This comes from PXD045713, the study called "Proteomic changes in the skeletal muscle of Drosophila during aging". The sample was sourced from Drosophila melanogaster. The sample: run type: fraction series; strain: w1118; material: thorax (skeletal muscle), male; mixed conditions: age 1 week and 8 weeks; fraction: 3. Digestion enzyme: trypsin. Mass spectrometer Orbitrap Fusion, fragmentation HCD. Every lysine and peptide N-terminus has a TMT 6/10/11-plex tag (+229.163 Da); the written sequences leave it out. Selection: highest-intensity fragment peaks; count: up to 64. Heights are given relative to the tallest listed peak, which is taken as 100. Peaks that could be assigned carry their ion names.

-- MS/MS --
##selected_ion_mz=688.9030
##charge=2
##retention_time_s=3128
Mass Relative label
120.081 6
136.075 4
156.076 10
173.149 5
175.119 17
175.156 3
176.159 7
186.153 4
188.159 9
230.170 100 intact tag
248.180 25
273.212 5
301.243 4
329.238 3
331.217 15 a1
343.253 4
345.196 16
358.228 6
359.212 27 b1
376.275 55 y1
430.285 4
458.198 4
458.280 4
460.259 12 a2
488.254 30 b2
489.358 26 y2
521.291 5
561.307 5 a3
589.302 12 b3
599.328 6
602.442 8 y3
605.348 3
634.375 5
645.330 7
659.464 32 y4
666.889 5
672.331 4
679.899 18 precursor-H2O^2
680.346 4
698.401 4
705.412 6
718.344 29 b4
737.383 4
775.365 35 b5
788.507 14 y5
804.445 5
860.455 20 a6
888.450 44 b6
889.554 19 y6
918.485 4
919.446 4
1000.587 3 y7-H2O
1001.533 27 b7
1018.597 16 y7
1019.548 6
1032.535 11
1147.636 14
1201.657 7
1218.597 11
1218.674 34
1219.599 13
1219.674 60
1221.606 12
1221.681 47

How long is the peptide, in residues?
Residues: 8.

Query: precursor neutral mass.
Computed: 1375.791 Da. Method: (m/z − 1.00728) × 2.

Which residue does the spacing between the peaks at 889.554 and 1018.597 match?
The residue matching the gap of 129.043 is glutamate (E), residue mass 129.043.

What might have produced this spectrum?
#1 EETEGLLK 0.99

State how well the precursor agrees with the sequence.
Against the calculated m/z of 688.9055, the error is -3.6 ppm.

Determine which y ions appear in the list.
y1, y2, y3, y4, y5, y6 and y7.

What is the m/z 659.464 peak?
m/z: 659.464 | Ion: y4 | Description: the last 4 residues (GLLK), charge 1+

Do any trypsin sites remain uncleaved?
No, none.